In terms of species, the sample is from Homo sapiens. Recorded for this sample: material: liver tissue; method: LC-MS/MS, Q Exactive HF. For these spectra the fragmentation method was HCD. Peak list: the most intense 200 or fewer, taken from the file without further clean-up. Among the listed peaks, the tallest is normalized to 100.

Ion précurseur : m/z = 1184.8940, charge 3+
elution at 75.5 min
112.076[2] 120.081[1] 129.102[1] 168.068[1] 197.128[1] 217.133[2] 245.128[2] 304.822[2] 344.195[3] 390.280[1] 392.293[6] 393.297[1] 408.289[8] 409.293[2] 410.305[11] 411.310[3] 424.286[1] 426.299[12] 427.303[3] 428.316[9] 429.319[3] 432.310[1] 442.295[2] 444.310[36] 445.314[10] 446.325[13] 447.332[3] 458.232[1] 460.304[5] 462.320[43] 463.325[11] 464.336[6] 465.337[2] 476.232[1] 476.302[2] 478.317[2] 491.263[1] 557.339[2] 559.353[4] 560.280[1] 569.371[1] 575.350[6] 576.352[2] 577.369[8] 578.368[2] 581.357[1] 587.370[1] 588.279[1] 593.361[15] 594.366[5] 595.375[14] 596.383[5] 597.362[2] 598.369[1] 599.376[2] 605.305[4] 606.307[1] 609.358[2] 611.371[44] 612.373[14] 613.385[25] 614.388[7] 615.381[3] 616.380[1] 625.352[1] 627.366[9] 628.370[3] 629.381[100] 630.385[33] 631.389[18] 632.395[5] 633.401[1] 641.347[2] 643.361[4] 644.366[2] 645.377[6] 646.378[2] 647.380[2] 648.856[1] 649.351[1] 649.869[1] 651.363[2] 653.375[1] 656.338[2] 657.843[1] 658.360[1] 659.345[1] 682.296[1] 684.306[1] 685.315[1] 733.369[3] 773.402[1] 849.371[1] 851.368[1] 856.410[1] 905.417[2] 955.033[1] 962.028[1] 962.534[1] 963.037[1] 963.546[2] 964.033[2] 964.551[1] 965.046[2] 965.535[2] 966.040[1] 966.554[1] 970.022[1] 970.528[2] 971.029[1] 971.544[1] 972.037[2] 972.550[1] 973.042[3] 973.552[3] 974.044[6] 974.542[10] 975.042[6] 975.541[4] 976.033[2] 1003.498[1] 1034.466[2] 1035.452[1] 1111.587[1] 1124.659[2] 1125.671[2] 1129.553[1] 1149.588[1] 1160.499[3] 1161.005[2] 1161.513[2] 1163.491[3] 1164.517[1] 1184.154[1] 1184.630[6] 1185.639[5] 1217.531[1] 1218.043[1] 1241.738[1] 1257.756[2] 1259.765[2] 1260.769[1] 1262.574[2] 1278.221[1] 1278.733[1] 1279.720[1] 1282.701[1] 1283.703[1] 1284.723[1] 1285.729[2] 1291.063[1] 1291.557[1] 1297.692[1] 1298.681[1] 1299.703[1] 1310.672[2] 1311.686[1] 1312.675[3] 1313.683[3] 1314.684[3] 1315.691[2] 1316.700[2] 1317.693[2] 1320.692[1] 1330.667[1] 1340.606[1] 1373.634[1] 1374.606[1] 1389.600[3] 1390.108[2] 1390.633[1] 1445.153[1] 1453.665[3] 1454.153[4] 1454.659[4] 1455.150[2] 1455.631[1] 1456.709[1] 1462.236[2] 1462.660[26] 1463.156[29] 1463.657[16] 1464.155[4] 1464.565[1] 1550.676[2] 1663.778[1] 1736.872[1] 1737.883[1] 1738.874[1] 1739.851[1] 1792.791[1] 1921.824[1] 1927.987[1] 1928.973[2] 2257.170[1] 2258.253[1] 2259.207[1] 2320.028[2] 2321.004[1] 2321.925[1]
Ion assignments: 476.232: y4 | 733.369: y6 +KE | 905.417: y8 +GD | 1034.466: y9 +E | 1163.491: y10 +E | 1262.574: y11 +V | 1390.633: y12 +Q | 1550.676: y13 +C(+57.02) | 1663.778: y14 +L | 1792.791: y15 +E | 1921.824: y16 +E | 2320.028: y20 | 1160.499: y20^2+ | 1217.531: y21^2+ +N | 1291.063: y22^2+ +F | 1340.606: y23^2+ +V | 1462.660: y25^2+ +FP | 129.102: y1-H2O | 458.232: y4-H2O | 1453.665: y25-H2O^2+ | 120.081: imm F | 1161.005: y20^2+ isotope | 1161.513: y20^2+ 2nd isotope | 1218.043: y21^2+ isotope | 1291.557: y22^2+ isotope | 1463.156: y25^2+ isotope | 1463.657: y25^2+ 2nd isotope | 1464.155: y25^2+ 3rd isotope
Best match: (+42.01)-SVSGKKFPVFNPATEEELC(+57.02)QVEEGDKEDVDK
Match probability: 0.90
PTMs: acetylation on the N-terminus and carbamidomethylation on C19; Formula: C153H238N38O57S; Bonds covered: 16 of 30; Taxon: Homo sapiens